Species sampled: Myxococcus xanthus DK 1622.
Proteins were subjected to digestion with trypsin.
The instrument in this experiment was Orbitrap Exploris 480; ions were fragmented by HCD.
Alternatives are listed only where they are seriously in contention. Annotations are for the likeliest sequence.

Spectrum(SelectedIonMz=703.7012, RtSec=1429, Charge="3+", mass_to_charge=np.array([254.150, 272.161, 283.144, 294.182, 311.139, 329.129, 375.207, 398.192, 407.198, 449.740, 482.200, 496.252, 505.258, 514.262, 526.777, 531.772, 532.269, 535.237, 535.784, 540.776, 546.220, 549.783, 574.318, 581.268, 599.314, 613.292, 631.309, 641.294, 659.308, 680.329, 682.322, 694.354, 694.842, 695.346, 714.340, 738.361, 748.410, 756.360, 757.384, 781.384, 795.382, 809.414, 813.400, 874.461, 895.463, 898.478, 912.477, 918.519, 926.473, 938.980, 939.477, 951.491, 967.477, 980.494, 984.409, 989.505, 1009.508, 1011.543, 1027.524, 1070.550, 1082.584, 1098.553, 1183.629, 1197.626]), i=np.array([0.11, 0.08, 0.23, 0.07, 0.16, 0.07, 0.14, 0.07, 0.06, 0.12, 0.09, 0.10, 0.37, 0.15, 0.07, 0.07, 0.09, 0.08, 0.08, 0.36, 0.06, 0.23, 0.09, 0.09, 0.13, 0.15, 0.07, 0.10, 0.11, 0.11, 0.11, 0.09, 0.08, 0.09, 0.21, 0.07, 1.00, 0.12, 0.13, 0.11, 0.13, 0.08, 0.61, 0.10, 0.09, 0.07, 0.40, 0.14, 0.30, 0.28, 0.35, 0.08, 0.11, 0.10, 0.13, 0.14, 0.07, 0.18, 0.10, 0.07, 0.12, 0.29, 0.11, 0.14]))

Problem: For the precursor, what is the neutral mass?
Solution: (m/z − 1.00728) × 3 = 2108.082 Da.

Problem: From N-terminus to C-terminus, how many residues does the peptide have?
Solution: A total of 19 residues.

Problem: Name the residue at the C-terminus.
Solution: L/I = leucine or isoleucine.

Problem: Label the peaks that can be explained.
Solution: 254.150 -> int. GIT-H2O, 272.161 -> int. GIT, 398.192 -> b7-H2O 2+, 407.198 -> b7 2+, 482.200 -> int. THNE, 505.258 -> b9-H2O 2+, 514.262 -> b9 2+, 540.776 -> b10-H2O 2+, 549.783 -> b10 2+, 599.314 -> b11 2+, 613.292 -> y5, 714.340 -> y6, 738.361 -> b6-H2O, 756.360 -> b6, 795.382 -> b7-H2O, 813.400 -> b7, 874.461 -> b16 2+, 895.463 -> y8-NH3, 898.478 -> a8, 912.477 -> y8, 926.473 -> b8, 938.980 -> b17 2+, 939.477 -> b17 2+ isotope, 980.494 -> b18-H2O 2+, 989.505 -> b18 2+, 1009.508 -> b9-H2O, 1011.543 -> y9, 1027.524 -> b9, 1082.584 -> y10, 1098.553 -> b10, 1183.629 -> y11, 1197.626 -> b11

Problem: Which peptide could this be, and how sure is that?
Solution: EVNREQGITAVVVTHNETL [99%]

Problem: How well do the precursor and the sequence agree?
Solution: The calculated m/z is 703.7027, so the error is -2.1 ppm.

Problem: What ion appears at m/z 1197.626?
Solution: It is b11 at m/z 1197.626: the first 11 residues (EVNREQGITAV), charge 1+.

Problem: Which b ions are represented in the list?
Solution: b6, b7, b8, b9, b10, b11, b16, b17 and b18.